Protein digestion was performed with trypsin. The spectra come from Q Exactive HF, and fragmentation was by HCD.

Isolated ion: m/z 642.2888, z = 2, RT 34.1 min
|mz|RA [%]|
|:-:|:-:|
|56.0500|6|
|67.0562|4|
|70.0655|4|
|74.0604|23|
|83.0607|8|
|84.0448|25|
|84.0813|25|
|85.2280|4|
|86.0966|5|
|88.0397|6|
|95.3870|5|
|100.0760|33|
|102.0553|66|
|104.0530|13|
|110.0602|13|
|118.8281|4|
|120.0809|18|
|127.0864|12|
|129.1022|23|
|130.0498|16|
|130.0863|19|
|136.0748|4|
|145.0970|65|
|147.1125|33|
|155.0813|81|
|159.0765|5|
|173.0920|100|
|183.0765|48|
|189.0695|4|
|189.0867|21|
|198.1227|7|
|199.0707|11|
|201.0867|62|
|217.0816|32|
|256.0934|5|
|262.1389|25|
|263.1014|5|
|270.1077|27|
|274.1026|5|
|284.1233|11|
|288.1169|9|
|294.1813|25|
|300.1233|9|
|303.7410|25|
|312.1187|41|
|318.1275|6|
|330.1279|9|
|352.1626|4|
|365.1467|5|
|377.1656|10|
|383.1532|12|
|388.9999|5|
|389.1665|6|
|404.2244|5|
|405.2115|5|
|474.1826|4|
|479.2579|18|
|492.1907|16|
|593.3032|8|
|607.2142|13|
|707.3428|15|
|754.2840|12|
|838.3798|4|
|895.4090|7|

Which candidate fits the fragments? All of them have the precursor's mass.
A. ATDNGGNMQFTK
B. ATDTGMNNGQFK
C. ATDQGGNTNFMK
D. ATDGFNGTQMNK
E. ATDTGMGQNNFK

Option B. Matched b and y ions: 3 for A, 10 for B, 3 for C, 3 for D and 8 for E.

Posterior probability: 99%
Matched peaks: 74.0604 is T immonium | 84.0448 is Q-NH3 immonium | 84.0813 is K-NH3 immonium | 88.0397 is D immonium | 104.0530 is M immonium | 120.0809 is F immonium | 129.1022 is y1-H2O | 130.0863 is y1-NH3 | 145.0970 is a2 | 147.1125 is y1 | 155.0813 is b2-H2O | 173.0920 is b2 | 256.0934 is int(DTG-H2O) | 270.1077 is b3-H2O | 274.1026 is int(DTG) | 288.1169 is b3 | 294.1813 is y2 | 318.1275 is int(TDT) | 389.1665 is b4 | 405.2115 is y3-NH3 | 479.2579 is y4 | 593.3032 is y5 | 707.3428 is y6 | 838.3798 is y7 | 895.4090 is y8